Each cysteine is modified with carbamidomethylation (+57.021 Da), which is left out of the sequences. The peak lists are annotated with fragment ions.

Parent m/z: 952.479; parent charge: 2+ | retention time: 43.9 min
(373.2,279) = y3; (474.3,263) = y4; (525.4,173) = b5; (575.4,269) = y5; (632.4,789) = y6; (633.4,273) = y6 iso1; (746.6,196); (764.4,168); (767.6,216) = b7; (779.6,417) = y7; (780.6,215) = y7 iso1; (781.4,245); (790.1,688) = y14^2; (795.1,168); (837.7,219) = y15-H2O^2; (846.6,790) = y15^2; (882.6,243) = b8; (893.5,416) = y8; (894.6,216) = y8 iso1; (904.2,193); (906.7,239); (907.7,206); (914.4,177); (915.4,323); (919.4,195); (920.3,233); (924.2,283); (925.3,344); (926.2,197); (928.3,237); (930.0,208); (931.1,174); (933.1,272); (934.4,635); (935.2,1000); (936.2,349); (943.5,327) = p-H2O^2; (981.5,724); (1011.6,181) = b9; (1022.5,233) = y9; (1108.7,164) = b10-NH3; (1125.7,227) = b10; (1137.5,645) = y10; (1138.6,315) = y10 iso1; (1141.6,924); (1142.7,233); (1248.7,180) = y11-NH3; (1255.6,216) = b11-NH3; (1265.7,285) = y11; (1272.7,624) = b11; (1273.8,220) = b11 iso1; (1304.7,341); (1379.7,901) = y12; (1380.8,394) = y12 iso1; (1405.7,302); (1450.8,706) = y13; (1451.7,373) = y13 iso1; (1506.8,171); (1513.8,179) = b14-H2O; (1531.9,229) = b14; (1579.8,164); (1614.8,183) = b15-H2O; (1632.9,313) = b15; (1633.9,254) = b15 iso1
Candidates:
- VLIQANQDENFGTTTPR (confidence 99%)
Theoretical neutral mass: 1902.9436 Da
Intensity explained: 59%
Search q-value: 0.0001
From protein: Nuclear pore complex protein Nup107 (Nup107, P52590)
Neutral mass: 1902.943 Da
Residues the ladder does not order: V1-L2, P16-R17

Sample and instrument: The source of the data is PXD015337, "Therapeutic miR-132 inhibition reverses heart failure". The material is from Rattus norvegicus. Conditions of this sample: material: neonatal rat cardiomyocytes, membrane protein fraction. Protease for the digest: trypsin. These spectra were measured on Orbitrap Fusion Lumos. MS2 resolution: low (0.5 m/z tolerance).